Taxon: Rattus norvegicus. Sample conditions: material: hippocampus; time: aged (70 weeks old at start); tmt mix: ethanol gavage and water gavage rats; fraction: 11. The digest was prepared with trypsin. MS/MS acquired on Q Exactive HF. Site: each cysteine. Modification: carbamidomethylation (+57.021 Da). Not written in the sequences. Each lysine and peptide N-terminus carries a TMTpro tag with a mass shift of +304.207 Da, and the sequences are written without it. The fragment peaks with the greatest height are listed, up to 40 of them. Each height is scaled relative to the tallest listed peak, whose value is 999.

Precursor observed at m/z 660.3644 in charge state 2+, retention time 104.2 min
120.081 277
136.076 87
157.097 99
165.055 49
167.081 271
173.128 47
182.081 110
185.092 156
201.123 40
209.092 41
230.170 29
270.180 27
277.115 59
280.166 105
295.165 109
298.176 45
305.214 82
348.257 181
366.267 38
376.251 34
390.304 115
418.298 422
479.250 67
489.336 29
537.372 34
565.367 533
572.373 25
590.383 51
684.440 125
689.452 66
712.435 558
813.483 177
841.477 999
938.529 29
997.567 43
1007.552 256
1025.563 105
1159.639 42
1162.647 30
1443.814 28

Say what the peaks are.
182.081  y1 +Y
295.165  y2 +L
479.250  y4 +PS
418.298  b1 +I
565.367  b2 +F
712.435  b3 +F
841.477  b4 +E
938.529  b5 +P
1025.563  b6 +S
1007.552  b6-H2O
390.304  a1
537.372  a2
684.440  a3
813.483  a4
997.567  a6
157.097  int PS-CO
167.081  int PS-H2O
173.128  int SL-CO
185.092  int PS
201.123  int SL
280.166  int PSL-H2O
298.176  int PSL
120.081  immonium F
136.076  immonium Y
305.214  intact tag

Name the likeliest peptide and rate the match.
  IFFEPSLY (high)